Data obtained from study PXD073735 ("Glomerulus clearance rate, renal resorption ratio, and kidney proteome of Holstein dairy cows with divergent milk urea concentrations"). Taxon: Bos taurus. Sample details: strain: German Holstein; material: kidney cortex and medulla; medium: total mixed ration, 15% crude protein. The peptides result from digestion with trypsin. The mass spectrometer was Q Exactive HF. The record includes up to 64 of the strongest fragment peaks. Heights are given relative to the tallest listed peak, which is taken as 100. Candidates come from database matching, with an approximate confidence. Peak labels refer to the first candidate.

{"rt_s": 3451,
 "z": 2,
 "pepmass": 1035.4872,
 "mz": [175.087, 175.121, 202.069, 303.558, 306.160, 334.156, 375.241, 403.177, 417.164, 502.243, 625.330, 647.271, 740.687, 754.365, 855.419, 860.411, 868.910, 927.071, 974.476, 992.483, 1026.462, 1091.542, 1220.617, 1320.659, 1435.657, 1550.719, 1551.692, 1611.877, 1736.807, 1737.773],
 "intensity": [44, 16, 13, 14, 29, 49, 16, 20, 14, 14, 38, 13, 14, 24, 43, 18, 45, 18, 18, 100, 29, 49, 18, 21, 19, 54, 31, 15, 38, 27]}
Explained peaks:
ion	m/z
y1	175.121
a2	306.160
b2	334.156
y3	375.241
b3-H2O	403.177
internal-SVDD	417.164
b4-H2O	502.243
y5	625.330
y6	754.365
y7	855.419
y15-NH3^2+	860.411
y15^2+	868.910
y8-H2O	974.476
y8	992.483
prec-H2O^2+	1026.462
y9	1091.542
y11	1320.659
y12	1435.657
y13	1550.719
y15	1736.807
Matches:
1) FWSVDDTQVHTEYSSLR [very likely]
Mods: none | Formula: C92H132N24O31 | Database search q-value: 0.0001 | Protein: 4-hydroxyphenylpyruvate dioxygenase (HPD, Q5EA20) | Position in protein: 209-225 | Organism: Bos taurus | Measured neutral mass: 2068.960 Da | Order taken from the database: F1-W2, S3-V4, T7-Q8, Y13-S14, S15-L16